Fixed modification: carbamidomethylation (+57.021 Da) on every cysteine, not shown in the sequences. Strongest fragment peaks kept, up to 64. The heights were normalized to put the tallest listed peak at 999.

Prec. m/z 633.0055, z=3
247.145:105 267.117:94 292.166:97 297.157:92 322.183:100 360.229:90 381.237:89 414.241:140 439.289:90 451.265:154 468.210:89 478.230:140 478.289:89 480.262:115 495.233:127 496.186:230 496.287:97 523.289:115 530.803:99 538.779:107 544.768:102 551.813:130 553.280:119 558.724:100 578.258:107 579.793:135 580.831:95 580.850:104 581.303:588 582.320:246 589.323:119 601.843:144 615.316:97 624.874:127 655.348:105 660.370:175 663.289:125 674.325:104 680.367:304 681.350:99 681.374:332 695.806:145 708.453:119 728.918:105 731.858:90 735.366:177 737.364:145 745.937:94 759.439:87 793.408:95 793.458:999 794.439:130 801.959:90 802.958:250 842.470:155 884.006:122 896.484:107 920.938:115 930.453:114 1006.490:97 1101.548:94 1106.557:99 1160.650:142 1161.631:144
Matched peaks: y4 (480.26), y5 +T (581.30), y6 +V (680.37), y7 +L (793.46), y11 (1160.65), y11++ (580.83), y15++ (801.96), y16+++ +Y (589.32), b4 (496.19), b6 +LK (737.36), y10-H2O++ (523.29), b8-H2O (930.45), a2 (267.12), int. YNSL (478.23)
Putative peptide: MYNSLKPNGVLVTYAAR [good]
Mods: none | Calculated monoisotopic mass: 1895.9928 Da | Mass error: +1.0 ppm | Intensity explained: 35% | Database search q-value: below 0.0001 | Neutral mass: 1895.995 Da | Stretches of unproven order: N3-S4, L5-K6, P7-V10, Y14-R17

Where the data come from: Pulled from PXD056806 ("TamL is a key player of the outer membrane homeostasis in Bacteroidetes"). The sample was taken from Flavobacterium johnsoniae. The protease used was trypsin. These spectra were measured on timsTOF Pro.